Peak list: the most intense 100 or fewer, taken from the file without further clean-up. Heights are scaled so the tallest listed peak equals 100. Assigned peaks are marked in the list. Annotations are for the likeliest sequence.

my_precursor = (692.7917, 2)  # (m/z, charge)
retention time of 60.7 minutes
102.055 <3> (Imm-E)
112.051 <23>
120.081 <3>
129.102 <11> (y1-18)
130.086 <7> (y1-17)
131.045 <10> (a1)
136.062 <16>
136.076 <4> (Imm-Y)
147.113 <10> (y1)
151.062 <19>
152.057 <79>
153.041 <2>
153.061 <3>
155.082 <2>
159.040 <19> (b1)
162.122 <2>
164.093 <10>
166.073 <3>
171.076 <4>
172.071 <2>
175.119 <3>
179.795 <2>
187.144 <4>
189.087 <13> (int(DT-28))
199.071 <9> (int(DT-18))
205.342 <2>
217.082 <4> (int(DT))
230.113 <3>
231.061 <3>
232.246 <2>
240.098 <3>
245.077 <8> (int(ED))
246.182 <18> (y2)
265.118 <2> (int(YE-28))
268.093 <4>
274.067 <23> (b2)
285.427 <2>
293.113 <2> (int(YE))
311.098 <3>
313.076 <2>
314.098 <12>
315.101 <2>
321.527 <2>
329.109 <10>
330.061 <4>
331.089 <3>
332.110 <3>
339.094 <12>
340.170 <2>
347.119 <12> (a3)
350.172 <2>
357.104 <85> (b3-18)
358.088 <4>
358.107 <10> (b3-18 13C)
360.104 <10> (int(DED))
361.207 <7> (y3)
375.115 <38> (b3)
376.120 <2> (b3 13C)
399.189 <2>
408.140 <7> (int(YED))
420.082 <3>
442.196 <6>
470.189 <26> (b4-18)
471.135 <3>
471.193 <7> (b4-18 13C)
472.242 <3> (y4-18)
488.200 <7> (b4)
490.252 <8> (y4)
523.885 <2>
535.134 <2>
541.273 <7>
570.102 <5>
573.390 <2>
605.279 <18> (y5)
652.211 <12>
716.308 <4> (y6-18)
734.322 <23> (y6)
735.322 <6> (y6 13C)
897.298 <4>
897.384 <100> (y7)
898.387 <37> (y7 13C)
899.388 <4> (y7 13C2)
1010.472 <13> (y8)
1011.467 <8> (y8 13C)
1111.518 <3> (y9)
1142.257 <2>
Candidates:
1. (carb)-DDTIYEDEDVK (prob. 99%)
Modified residues: carbamylation on the N-terminus
Calculated mass: 1383.5678 Da
Bond coverage: 10 of 10
Source protein: Cytochrome b-c1 complex subunit 7 (UQCRB, P14927)
Protein's organism: Homo sapiens
Measured neutral mass: 1383.569 Da

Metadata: The specimen is from Homo sapiens. Metastatic castration resistant prostate cancer tissues obtained at rapid autopsy were profiled by phosphoproteomics and integrated with mutational and transcriptomic data to infer activated kinases and signaling networks per patient. Patient pathway profiles were compared with prostate cancer cell lines such as 22Rv1. Conditions of this sample: method: Q Exactive. Digest: trypsin. Spectra were acquired by HCD fragmentation.